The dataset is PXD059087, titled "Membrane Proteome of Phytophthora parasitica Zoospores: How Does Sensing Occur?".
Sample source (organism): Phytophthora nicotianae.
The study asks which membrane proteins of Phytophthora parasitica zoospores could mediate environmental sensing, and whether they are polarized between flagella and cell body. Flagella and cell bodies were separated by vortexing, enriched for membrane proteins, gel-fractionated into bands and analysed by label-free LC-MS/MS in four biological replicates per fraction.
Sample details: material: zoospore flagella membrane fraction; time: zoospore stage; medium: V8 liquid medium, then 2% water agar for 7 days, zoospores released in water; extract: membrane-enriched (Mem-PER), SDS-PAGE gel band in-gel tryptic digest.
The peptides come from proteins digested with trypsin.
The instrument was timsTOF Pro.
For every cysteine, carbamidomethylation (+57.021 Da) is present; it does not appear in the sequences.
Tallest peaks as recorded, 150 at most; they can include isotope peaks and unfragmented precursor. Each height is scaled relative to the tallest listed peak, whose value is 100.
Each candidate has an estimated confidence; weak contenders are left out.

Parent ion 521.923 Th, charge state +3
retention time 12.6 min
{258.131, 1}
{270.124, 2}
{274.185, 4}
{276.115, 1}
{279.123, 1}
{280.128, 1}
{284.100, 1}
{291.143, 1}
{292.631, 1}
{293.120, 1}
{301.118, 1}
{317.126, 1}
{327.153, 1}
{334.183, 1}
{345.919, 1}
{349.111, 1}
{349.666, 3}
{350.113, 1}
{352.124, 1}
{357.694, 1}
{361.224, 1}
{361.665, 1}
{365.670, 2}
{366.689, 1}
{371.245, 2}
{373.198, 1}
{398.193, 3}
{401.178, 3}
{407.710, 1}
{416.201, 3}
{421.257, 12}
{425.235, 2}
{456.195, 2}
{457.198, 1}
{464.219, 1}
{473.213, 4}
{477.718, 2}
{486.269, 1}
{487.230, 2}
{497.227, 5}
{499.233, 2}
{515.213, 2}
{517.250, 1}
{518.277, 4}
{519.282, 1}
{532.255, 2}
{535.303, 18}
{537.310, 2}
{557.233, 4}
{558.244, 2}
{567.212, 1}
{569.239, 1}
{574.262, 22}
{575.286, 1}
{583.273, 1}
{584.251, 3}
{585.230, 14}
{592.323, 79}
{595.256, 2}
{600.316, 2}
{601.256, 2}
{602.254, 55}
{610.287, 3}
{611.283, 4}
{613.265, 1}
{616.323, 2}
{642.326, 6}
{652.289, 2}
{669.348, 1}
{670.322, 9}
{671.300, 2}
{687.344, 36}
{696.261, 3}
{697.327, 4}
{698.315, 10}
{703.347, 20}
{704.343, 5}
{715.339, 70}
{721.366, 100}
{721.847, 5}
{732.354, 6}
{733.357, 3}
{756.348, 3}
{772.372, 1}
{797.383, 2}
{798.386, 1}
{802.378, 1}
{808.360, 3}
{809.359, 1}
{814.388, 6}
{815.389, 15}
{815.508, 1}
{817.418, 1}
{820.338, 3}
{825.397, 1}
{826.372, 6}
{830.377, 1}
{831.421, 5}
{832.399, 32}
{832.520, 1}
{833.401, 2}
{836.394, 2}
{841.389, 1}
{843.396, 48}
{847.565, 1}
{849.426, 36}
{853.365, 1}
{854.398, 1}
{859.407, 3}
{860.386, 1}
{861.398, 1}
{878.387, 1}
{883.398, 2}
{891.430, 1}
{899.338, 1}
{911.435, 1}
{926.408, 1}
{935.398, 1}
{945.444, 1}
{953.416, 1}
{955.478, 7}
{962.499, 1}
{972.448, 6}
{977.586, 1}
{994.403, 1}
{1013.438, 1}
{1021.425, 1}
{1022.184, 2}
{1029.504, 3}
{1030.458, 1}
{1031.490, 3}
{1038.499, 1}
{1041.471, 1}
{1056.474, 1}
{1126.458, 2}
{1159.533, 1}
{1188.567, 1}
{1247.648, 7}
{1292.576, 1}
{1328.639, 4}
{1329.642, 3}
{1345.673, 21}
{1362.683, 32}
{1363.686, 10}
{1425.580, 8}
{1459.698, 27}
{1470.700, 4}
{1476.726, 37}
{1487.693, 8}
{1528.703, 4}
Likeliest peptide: SNDREIQEGNFVR, probability 99%
PTMs: none | Calculated mass: 1562.7437 Da | Intensity explained: 73% | Backbone bonds with an ion: 11 of 12 | Cleavage: one end was not made by the enzyme | Order taken from the database: V12-R13
Interpreted peaks: 274.185 y2; 421.257 y3; 535.303 y4; 592.323 y5; 721.366 y6; 849.426 y7; 962.499 y8; 1247.648 y10; 1362.683 y11; 1476.726 y12; 473.213 b4; 602.254 b5; 715.339 b6; 843.396 b7; 972.448 b8; 518.277 y4-NH3; 703.347 y6-H2O; 831.421 y7-H2O; 832.399 y7-NH3; 1459.698 y12-NH3; 584.251 b5-H2O; 585.230 b5-NH3; 293.120 b5-NH3++; 697.327 b6-H2O; 698.315 b6-NH3; 825.397 b7-H2O; 826.372 b7-NH3; 477.718 b8-H2O++; 574.262 a5; 687.344 a6; 301.118 int(EGN); 401.178 int(DRE); 519.282 y4-NH3 13C; 833.401 y7-NH3 13C; 1363.686 y11 13C